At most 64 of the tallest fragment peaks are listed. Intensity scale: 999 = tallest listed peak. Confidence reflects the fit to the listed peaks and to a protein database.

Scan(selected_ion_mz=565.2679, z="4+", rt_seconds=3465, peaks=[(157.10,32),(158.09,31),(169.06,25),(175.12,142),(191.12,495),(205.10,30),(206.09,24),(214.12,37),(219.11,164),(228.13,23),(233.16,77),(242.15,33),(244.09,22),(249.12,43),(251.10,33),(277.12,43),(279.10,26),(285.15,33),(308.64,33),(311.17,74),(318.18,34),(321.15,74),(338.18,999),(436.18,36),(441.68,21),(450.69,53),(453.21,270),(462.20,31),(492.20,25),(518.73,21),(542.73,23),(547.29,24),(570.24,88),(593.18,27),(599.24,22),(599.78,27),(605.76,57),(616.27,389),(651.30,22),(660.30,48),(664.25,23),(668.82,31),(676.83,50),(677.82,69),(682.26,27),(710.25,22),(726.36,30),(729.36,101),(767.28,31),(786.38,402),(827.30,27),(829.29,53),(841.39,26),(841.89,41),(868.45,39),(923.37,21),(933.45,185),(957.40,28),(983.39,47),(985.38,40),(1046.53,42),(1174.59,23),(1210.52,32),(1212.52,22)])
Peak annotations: 175.12 y(1) | 338.18 y(2) | 453.21 y(3) | 616.27 y(4) | 308.64 y(4) 2+ | 729.36 y(5) | 786.38 y(6) | 933.45 y(7) | 1046.53 y(8) | 1174.59 y(10) | 219.11 b(2) | 462.20 b(5) | 829.29 b(8) | 985.38 b(10) | 1212.52 b(13) | 158.09 y(1)-NH3 | 321.15 y(2)-NH3 | 436.18 y(3)-NH3 | 599.24 y(4)-NH3 | 191.12 a(2) | 157.10 int. VG | 205.10 int. FG | 214.12 int. GVG | 228.13 int. GGI | 242.15 int. GAL | 244.09 int. EGG | 249.12 int. FE-CO | 251.10 int. YD-CO | 277.12 int. FE | 279.10 int. YD | 285.15 int. GVGA | 318.18 int. LFG
Proposed peptide: AFEGGIDDVGVGALFGLYDYR and an aluminium ion in place of three protons (+23.958 Da), position not fixed by the fragments
Conf.: 0.90
Protein match: Biotin and thiamin synthesis associated (Cthe_0654, A3DD60)
Position in protein: 219-239

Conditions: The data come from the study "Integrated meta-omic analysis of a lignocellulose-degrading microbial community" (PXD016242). The sample: organism: SEM1b microbial consortium (Ruminiclostridium thermocellum, Coprothermobacter proteolyticus, Methanothermobacter thermautotrophicus and others); material: cells from culture; medium: spruce cellulose medium; time: 18 h. Proteins were proteolysed with trypsin. Fragmentation by HCD; spectra measured on Q Exactive.